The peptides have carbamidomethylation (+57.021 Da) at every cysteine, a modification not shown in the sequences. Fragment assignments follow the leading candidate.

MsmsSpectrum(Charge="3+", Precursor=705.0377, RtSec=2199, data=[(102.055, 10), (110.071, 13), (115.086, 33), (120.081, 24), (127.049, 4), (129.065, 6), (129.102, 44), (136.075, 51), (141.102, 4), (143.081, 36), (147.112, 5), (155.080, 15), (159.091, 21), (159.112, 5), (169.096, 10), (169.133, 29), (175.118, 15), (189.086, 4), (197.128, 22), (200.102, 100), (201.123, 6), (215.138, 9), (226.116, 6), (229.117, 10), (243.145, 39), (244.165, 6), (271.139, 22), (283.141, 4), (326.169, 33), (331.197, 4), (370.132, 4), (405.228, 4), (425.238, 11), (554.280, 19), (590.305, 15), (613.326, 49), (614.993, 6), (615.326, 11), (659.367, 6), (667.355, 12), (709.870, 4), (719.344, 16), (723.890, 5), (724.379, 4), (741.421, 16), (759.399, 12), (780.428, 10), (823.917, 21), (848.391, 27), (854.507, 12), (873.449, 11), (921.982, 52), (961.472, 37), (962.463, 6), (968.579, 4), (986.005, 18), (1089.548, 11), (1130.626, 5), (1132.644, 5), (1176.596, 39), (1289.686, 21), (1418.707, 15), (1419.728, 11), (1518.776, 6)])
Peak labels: y1 +R at 175.118 | y3 +MV at 405.228 | y5 +GQ at 590.305 | y6 +E at 719.344 | y7 +E at 848.391 | y8 +L at 961.472 | y10 +SK at 1176.596 | y11 +I at 1289.686 | y12 +E at 1418.707 | y12 2+ at 709.870 | y13 2+ +V at 759.399 | y14 2+ +E at 823.917 | y15 2+ +V at 873.449 | y16 2+ +P at 921.982 | y18 2+ +GA at 986.005 | b2 +AA at 143.081 | b3 +G at 200.102 | b4 +A at 271.139 | a2 at 115.086 | a4 at 243.145 | internal-AG at 129.065 | internal-AP-CO at 141.102 | internal-AP at 169.096 | internal-PV-CO at 169.133 | internal-PV at 197.128 | internal-IS at 201.123 | internal-GAP at 226.116 | internal-VE at 229.117 | internal-PVE at 326.169 | internal-PVEV at 425.238 | internal-PVEVE at 554.280 | E immonium at 102.055
ID: AAGAPVEVEISKLEEGQMVR
P(correct): 0.99
Lower-ranked matches: nothing close
Molecular formula: C90H153N25O31S | Mass error: +1.3 ppm | Matched intensity: 64% | Bonds covered: 15 of 19 | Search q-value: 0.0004 | From protein: Ubiquinol-cytochrome c reductase iron-sulfur subunit (VC_0573, Q9KUE8) | Protein positions: 45-64

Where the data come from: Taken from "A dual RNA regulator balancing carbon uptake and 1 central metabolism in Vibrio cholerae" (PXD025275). Sample source (organism): Vibrio cholerae O1 biovar El Tor str. N16961. Proteins were cut into peptides with trypsin. The measurements used Q Exactive Plus as the mass spectrometer and HCD for fragmentation.